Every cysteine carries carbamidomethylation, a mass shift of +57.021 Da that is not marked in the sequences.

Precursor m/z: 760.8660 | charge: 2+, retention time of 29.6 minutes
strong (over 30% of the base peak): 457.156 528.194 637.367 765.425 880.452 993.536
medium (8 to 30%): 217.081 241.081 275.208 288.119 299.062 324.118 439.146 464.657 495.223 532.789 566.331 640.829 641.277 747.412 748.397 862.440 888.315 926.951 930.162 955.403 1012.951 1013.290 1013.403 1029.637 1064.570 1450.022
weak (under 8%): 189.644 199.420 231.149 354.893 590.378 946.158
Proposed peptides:
1. [Gln->pyro-Glu]-QETDAIDQAYQKK | 99%
Mods: cyclisation to pyroglutamate on the N-terminus; Molecular formula: C65H101N17O25; Precursor error: +1.3 ppm; Matched intensity: 80%; Protein match: Vacuolar ATP synthase subunit e-like protein (CTHT_0012830, G0S198); Precursor neutral mass: 1519.717 Da; Order not fixed by the main ion series: Q1-E2, T3-D4, Y10-Q11
Annotation:
  880.452 y7
  457.156 b4
  528.194 b5
  993.536 y8
  765.425 y6
  637.367 y5
  439.146 b4-H2O
  1064.570 y9
  532.789 y9 2+
  288.119 int. TDA
  275.208 y2
  217.081 int. TD
  748.397 y6-NH3
  566.331 y4
  640.829 y11 2+
  955.403 b9
  641.277 b6
  324.118 b3-H2O
  862.440 y7-H2O
  241.081 b2

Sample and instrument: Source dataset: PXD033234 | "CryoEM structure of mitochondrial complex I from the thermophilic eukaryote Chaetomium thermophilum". The biological material was derived from Thermochaetoides thermophila. Conditions of this sample: material: purified mitochondrial complex I. Proteins were proteolysed with trypsin. Fragmentation was carried out by HCD, with Orbitrap Fusion Lumos as the instrument.